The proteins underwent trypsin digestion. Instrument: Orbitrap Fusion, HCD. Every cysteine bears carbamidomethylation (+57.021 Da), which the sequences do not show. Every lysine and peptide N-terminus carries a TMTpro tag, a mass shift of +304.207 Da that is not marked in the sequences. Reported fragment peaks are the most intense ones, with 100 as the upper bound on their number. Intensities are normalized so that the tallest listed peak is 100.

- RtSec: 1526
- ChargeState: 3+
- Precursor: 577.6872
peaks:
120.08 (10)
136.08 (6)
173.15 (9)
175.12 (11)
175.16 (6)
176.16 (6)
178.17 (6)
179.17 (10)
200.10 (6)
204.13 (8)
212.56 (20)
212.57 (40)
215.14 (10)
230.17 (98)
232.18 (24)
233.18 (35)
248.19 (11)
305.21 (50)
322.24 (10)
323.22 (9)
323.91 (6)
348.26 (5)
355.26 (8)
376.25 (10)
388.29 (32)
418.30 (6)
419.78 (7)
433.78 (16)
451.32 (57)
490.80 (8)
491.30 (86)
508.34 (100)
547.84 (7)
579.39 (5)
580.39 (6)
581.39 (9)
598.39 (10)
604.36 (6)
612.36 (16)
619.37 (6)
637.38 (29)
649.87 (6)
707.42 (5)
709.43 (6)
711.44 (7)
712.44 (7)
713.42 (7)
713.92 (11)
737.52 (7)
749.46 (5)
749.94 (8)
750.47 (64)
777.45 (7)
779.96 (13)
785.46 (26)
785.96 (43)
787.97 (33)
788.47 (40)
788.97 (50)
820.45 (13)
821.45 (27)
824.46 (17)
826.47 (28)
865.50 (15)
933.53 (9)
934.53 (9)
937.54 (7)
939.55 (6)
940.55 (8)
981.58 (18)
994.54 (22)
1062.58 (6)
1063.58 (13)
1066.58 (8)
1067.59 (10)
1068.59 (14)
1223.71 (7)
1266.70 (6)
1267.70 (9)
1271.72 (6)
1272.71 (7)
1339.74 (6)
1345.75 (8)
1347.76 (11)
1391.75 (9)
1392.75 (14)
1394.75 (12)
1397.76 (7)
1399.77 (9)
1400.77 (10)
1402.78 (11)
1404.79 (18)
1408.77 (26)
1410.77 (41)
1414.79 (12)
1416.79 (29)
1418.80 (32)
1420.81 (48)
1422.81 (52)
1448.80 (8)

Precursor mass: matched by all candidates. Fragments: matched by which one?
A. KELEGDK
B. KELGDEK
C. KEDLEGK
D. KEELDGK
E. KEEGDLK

Option: C; peptide: KEDLEGK.

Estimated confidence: 0.99
Annotated peaks: 508.34 = y2 | 491.30 = b3²⁺ | 750.47 = y4 | 451.32 = y1 | 305.21 = whole tag | 637.38 = y3 | 994.54 = y6 | 981.58 = b3 | 612.36 = b5²⁺ | 433.78 = b2²⁺ | 865.50 = y5 | 1223.71 = b5 | 737.52 = b1 | 547.84 = b4²⁺ | 619.37 = y3-H2O